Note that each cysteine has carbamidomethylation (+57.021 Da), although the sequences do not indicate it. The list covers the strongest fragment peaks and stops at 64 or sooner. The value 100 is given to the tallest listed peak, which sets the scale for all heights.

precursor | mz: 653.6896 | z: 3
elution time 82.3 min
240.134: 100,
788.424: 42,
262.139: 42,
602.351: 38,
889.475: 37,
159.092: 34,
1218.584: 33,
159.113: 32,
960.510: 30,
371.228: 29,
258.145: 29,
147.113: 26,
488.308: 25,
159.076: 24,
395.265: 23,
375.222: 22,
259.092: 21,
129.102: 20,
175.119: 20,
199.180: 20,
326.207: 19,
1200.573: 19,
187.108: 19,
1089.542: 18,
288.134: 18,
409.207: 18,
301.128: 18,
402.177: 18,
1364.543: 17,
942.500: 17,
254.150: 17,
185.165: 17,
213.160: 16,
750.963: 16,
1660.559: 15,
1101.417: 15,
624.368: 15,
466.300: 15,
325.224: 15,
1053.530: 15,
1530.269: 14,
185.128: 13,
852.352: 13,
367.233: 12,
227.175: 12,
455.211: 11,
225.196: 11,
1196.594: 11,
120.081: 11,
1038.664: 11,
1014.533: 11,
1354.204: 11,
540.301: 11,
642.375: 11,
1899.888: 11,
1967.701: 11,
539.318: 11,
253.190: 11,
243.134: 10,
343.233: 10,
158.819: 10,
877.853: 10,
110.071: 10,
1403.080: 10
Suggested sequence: ASVLLASVEEATWNLLDK - 0.99
Bond coverage: 14 of 17 | Neutral mass: 1958.047 Da
Explained peaks: 147.113 y1, 262.139 y2, 375.222 y3, 488.308 y4, 602.351 y5, 788.424 y6, 889.475 y7, 960.510 y8, 1089.542 y9, 1218.584 y10, 159.076 b2, 258.145 b3, 371.228 b4, 642.375 b7, 129.102 y1-H2O, 942.500 y8-H2O, 1200.573 y10-H2O, 240.134 b3-H2O, 466.300 b5-H2O, 624.368 b7-H2O, 343.233 a4, 159.113 int SV-CO, 185.128 int LA, 185.165 int VL-CO, 187.108 int SV, 199.180 int LL-CO, 213.160 int VL, 227.175 int LL, 259.092 int EE, 288.134 int TW, 301.128 int WN, 402.177 int TWN, 159.092 immonium W

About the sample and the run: Taxon: Homo sapiens. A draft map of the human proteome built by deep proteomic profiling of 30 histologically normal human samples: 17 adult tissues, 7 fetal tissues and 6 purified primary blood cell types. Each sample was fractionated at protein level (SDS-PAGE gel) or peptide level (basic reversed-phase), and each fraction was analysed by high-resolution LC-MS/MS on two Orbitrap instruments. Protease used: trypsin. The technique used to fragment the peptides was HCD.